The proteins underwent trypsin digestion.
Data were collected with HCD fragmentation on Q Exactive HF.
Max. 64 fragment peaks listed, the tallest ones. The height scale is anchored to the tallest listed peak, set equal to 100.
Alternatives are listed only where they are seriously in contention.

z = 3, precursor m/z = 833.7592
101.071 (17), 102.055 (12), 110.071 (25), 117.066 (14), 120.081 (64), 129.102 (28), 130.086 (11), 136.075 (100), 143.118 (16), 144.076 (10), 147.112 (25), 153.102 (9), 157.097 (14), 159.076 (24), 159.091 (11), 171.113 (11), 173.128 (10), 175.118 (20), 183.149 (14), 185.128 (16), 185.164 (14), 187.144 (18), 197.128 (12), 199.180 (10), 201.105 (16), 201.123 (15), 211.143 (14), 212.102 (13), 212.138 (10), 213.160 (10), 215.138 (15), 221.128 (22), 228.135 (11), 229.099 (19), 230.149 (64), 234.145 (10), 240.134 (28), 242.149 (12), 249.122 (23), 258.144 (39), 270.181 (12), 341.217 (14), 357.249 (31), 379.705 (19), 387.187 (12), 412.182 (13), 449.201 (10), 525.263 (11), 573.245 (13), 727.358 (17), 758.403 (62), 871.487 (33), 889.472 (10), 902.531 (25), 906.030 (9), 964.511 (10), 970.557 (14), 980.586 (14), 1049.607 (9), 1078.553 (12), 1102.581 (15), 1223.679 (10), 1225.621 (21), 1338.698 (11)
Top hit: YGLDVELVTFNDYVLPNEALSK, 90%
Chemical formula: C115H175N25O37
Precursor error: -0.9 ppm
Explained intensity: 35%
Bonds covered: 7 of 21
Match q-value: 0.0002
Observed mass: 2498.256 Da
Ions assigned: 102.055 Imm-E | 120.081 Imm-F | 129.102 y1-H2O | 130.086 y1-NH3 | 136.075 Imm-Y | 147.112 y1 | 201.123 y4-NH3++ | 234.145 y2 | 379.705 y7++ | 412.182 internal PNEA | 449.201 b4 | 525.263 internal PNEAL | 758.403 y7 | 871.487 y8 | 889.472 b8 | 970.557 y9